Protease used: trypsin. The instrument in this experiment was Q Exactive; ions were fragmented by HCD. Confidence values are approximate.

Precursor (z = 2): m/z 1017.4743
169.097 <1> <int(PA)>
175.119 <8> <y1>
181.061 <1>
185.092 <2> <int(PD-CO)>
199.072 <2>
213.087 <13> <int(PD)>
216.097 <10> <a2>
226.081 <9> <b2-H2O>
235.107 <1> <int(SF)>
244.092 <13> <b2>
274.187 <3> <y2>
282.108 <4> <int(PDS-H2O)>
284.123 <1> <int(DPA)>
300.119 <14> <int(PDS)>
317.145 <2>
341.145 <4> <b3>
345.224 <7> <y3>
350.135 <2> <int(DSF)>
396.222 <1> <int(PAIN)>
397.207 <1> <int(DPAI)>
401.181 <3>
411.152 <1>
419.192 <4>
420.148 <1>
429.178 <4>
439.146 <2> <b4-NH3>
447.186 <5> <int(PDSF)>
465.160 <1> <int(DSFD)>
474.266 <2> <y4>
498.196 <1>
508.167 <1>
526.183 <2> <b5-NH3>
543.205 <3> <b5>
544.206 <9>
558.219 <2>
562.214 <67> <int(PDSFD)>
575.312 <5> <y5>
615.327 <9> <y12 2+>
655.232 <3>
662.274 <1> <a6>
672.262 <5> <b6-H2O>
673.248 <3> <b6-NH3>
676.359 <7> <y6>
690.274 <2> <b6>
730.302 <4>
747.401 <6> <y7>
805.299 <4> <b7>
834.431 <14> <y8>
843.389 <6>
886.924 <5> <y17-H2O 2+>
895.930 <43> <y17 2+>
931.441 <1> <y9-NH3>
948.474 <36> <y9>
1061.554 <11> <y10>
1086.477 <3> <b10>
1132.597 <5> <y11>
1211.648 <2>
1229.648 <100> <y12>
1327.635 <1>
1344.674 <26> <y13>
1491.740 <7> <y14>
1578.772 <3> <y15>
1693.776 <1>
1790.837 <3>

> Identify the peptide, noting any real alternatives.
NEPDSFDPAINSATTEAVR, 99%

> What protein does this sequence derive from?
MAGUK p55 subfamily member 2 (TRIADDRAFT_63748, B3RRY4, Trichoplax adhaerens), residues 135 to 153.

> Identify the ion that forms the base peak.
mz=1229.648; ion=y12; description=the last 12 residues (PAINSATTEAVR), charge 1+

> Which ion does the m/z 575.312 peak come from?
The peak at m/z 575.312 is the ion y5, which here means the last 5 residues (TEAVR), charge 1+.